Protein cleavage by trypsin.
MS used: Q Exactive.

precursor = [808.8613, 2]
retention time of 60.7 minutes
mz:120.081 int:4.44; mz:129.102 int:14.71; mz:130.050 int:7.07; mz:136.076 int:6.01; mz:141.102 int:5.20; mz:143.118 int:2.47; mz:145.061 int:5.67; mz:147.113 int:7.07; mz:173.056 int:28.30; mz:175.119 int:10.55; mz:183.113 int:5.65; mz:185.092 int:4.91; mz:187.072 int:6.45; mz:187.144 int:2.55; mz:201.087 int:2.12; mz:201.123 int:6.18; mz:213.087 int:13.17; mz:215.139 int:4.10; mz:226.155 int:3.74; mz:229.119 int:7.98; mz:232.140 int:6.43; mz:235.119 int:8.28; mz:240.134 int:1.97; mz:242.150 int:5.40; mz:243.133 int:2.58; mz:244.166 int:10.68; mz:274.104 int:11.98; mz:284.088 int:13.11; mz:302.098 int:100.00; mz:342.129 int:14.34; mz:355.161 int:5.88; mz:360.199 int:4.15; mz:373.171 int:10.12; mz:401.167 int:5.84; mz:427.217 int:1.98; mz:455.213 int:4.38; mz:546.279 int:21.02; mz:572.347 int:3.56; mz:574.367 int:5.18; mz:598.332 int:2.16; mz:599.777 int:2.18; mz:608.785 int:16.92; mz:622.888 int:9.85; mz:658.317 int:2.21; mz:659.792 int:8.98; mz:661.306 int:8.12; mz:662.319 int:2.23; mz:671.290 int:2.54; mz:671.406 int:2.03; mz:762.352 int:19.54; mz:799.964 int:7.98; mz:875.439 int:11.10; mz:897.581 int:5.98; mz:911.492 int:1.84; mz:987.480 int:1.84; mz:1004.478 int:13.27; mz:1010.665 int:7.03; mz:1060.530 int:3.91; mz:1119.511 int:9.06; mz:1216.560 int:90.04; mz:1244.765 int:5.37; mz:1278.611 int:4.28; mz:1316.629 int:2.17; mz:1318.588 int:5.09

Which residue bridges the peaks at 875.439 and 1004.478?
Gap of 129.039 observed, consistent with residue mass 129.043 for glutamate (E).

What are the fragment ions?
y1	175.119
y2	232.140
y3	360.199
y4	546.279
y5	661.306
y6	762.352
y7	875.439
y8	1004.478
y9	1119.511
y10	1216.560
y10^2	608.785
y11^2	658.317
b2	173.056
b3	302.098
b4	401.167
y10-H2O^2	599.777
b3-H2O	284.088
a2	145.061
a3	274.104
a4	373.171
internal PD-CO	185.092
internal GE	187.072
internal LT-CO	187.144
internal EV-CO	201.123
internal PD	213.087
internal LT	215.139
internal EV	229.119
internal EL	243.133
internal PDE	342.129
internal PDEL	455.213
internal PDELTD	671.290

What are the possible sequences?
DGEVPDELTDWQGR, 99%